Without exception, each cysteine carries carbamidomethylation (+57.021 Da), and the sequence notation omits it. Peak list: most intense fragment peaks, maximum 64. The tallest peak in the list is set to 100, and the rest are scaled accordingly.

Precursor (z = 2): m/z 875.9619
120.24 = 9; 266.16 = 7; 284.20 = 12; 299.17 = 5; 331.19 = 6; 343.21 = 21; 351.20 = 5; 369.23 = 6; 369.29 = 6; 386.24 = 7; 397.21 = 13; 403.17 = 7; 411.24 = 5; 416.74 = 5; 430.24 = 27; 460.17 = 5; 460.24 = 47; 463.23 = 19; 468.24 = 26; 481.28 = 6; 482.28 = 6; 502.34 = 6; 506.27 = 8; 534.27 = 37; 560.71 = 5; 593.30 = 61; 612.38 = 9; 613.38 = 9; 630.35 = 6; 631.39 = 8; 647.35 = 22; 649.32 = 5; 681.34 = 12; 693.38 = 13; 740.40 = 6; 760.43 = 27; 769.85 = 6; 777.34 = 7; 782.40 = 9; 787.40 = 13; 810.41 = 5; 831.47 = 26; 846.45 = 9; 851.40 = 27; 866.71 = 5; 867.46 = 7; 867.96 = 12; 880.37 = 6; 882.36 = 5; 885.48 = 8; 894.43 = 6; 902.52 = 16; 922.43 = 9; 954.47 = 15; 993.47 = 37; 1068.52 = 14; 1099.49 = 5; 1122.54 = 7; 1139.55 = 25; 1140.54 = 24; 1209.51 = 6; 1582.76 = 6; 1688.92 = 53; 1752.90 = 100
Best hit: AVISQLANDFVYSPAR - probable, 90%
Elemental formula: C79H123N21O24 | Error: +2.4 ppm | Cleavages seen: 7 of 15 | Source protein: Protein VAC14 homolog (SPBC25H2.03, P87145) | Species: Schizosaccharomyces pombe | Neutral mass: 1749.909 Da | Order not shown by the fragments: A1-I3, S4-L6, D9-V11, P14-R16
Assigned peaks: b3 = 284.20 | int(LAN) = 299.17 | y3 = 343.21 | y4 = 430.24 | b5-H2O = 481.28 | y5 = 593.30 | b6 = 612.38 | y14-NH3++ = 782.40 | precursor-NH3++ = 867.46 | precursor-NH3++ 13C = 867.96 | y8 = 954.47 | y9 = 1068.52 | y10-NH3 = 1122.54 | y10 = 1139.55

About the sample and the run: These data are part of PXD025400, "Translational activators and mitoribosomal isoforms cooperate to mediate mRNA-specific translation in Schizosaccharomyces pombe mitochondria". Sample organism: Schizosaccharomyces pombe 927. Sample details: material: mitochondria; extract: anti-cMyc immunoprecipitate. Enzymatic digestion was performed using trypsin. The instrument used was timsTOF Pro.